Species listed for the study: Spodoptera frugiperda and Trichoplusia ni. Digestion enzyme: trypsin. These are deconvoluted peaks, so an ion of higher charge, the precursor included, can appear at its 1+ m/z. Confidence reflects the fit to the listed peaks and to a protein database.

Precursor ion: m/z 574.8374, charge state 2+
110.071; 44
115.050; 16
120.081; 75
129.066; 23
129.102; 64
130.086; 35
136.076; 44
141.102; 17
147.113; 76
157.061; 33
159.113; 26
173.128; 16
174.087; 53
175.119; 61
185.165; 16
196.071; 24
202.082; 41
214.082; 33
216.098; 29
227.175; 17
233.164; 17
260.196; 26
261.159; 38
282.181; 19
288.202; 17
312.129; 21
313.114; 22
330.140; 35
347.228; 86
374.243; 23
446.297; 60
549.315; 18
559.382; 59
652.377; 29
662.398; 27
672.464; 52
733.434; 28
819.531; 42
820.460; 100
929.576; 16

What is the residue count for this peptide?
Peptide length = 10 residues.

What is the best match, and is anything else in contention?
  NSQFIIVSLK	99%

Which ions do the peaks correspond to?
347.228,y3
147.113,y1
120.081,Imm-F
129.102,y1-H2O
446.297,y4
559.382,y5
174.087,a2
672.464,y6
819.531,y7
202.082,b2
261.159,internal FI
330.140,b3
130.086,y1-NH3
216.098,internal SQ
260.196,y2
374.243,internal FII
313.114,b3-NH3
312.129,b3-H2O
233.164,internal FI-CO
227.175,internal II
929.576,y8-H2O